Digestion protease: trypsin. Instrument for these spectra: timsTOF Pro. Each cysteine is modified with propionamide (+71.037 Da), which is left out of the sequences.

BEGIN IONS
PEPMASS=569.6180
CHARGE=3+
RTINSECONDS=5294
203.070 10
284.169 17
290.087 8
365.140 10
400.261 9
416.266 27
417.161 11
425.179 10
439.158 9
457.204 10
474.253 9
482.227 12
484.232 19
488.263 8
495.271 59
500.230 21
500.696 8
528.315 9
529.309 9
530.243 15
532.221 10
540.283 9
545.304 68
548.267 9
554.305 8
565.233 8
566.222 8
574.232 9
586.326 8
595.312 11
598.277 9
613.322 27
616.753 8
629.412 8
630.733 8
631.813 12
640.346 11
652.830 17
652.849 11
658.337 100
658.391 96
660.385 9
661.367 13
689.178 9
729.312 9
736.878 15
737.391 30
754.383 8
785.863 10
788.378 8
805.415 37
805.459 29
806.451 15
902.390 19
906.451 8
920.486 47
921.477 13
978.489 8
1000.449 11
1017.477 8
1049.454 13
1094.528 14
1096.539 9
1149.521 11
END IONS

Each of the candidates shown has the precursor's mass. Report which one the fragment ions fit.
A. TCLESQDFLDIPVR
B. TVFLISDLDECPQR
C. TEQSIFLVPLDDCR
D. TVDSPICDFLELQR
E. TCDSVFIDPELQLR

The peptide is TVDSPICDFLELQR (D).

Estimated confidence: near certain
Fragment matches:
416.27	y3
482.23	b5-H2O
500.23	b5
545.30	y4
595.31	b6-H2O
613.32	b6
652.83	y10(2+)
658.39	y5
805.46	y6
902.39	b8
920.49	y7
1049.45	b9
1094.53	y8